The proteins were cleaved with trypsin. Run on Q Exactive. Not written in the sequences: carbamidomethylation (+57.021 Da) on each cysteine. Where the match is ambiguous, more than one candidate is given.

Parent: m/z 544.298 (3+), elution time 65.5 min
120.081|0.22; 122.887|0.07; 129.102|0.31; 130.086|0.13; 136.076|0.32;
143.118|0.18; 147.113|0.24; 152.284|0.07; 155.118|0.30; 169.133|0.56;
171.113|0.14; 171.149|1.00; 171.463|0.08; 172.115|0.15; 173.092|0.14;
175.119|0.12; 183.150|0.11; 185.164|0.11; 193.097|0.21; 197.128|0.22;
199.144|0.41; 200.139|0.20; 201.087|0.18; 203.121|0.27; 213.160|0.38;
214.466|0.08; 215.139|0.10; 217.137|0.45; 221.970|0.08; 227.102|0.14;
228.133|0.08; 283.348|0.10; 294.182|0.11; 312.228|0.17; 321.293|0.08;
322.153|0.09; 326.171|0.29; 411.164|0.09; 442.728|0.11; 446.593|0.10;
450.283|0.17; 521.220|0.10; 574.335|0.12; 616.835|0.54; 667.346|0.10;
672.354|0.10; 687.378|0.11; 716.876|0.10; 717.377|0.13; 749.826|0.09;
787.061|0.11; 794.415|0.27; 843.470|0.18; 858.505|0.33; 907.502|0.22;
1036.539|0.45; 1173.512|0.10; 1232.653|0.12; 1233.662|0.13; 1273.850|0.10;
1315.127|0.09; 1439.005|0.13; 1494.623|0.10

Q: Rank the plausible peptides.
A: VVAEPVELSQEFRK
Confidence: 99%

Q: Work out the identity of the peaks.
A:
- 147.113: y1
- 450.283: y3
- 794.415: y6
- 907.502: y7
- 1036.539: y8
- 1232.653: y10
- 616.835: y10^2
- 716.876: y12^2
- 199.144: b2
- 129.102: y1-H2O
- 130.086: y1-NH3
- 672.354: y11-H2O^2
- 171.149: a2
- 326.171: int. EPV
- 120.081: immonium F
- 717.377: y12^2+i
- 1233.662: y10+i